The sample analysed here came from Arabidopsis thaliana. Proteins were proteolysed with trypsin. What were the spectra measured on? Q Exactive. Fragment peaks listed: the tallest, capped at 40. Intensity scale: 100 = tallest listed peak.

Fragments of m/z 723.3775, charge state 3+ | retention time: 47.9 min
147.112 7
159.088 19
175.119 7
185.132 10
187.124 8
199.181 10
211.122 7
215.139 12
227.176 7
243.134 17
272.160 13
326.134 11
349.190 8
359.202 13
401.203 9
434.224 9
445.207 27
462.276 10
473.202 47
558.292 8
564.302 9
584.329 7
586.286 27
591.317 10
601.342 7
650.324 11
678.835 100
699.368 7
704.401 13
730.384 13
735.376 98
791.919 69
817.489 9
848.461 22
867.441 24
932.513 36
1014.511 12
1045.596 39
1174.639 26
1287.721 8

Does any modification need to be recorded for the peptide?
Yes, this peptide has cyclisation to pyroglutamate on the N-terminus.

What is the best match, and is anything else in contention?
(pyro)-QVDFLLLGGDLFHENKPSR
Probability: 0.99
Lower-ranked matches: none close

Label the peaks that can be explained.
175.119 -> y1 +R, 359.202 -> y3 +PS, 601.342 -> y5 +NK, 730.384 -> y6 +E, 867.441 -> y7 +H, 434.224 -> y7++, 1014.511 -> y8 +F, 564.302 -> y9++ +L, 650.324 -> y11++ +GD, 678.835 -> y12++ +G, 735.376 -> y13++ +L, 791.919 -> y14++ +L, 848.461 -> y15++ +L, 326.134 -> b3 +(pyro)-QVD, 473.202 -> b4 +F, 586.286 -> b5 +L, 699.368 -> b6 +L, 445.207 -> a4, 558.292 -> a5, 199.181 -> internal LL-CO, 227.176 -> internal LL

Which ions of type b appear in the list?
b3, b4, b5 and b6.